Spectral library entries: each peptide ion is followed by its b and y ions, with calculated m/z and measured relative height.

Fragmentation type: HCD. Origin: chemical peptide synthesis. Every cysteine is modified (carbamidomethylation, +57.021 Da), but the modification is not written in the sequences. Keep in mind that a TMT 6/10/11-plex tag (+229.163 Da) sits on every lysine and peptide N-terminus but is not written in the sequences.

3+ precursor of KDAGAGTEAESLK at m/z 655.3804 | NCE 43
294.218 5 b1^2
351.731 100 b2^2
376.276 79 y1
387.250 17 b3^2
415.760 32 b4^2
451.279 29 b5^2
479.790 38 b6^2
489.360 27 y2
530.314 28 b7^2
576.392 48 y3
587.428 7 b1
594.835 55 b8^2
630.353 17 b9^2
694.875 13 b10^2
702.455 18 b2
705.434 20 y4
738.391 4 b11^2
773.492 5 b3
776.472 17 y5
830.514 8 b4
901.551 6 b5
905.514 10 y6
958.572 5 b6
1006.562 4 y7
1059.620 2 b7
1063.583 3 y8
1134.620 1 y9
1188.662 4 b8
1191.642 2 y10
1259.700 2 b9
1262.679 2 y11
1377.706 1 y12
1388.742 2 b10

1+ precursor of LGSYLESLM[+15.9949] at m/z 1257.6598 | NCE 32
166.053 4 y1
279.137 2 y2
343.254 21 b1
366.169 2 y3
400.276 11 b2
487.308 29 b3
650.371 60 b4
763.455 60 b5
892.498 100 b6
979.530 78 b7
1092.614 42 b8

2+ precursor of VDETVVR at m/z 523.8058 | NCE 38
175.119 100 y1
274.187 7 y2
329.239 14 b1
373.256 3 y3
444.266 43 b2
474.303 26 y4
573.308 27 b3
603.346 45 y5
674.356 62 b4
718.373 18 y6
773.424 49 b5
872.493 18 b6

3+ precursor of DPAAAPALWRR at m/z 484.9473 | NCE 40
175.119 69 y1
259.153 2 y3^2
315.695 4 y4^2
331.220 3 y2
345.197 84 b1
351.214 2 y5^2
399.740 36 y6^2
435.259 8 y7^2
442.250 33 b2
470.777 5 y8^2
506.296 6 y9^2
513.287 89 b3
517.299 7 y3
554.822 55 y10^2
584.324 100 b4
630.383 5 y4
639.861 2 b10^2
655.361 44 b5
701.421 7 y5
752.414 2 b6
798.473 20 y6
823.451 6 b7
869.510 5 y7
936.535 2 b8
940.548 4 y8
1011.585 3 y9

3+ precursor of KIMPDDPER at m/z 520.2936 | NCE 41
175.119 49 y1
294.218 20 b1^2
304.162 2 y2
350.760 20 b2^2
401.214 100 y3
416.280 18 b3^2
516.241 7 y4
522.320 17 b5^2
579.833 32 b6^2
587.428 6 b1
700.512 3 b2
728.321 5 y6
831.553 2 b3
859.361 2 y7
972.445 2 y8

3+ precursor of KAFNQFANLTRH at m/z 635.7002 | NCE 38
156.077 100 y1
294.218 19 b1^2
312.178 5 y2
329.736 21 b2^2
403.270 18 b3^2
413.226 5 y3
460.292 37 b4^2
524.321 52 b5^2
526.310 5 y4
587.428 15 b1
597.855 29 b6^2
633.374 25 b7^2
640.353 8 y5
658.465 5 b2
690.395 28 b8^2
711.390 15 y6
746.937 4 b9^2
797.461 12 b10^2
858.458 11 y7
919.577 5 b4
986.517 4 y8
1047.635 3 b5
1100.560 6 y9
1318.665 4 y11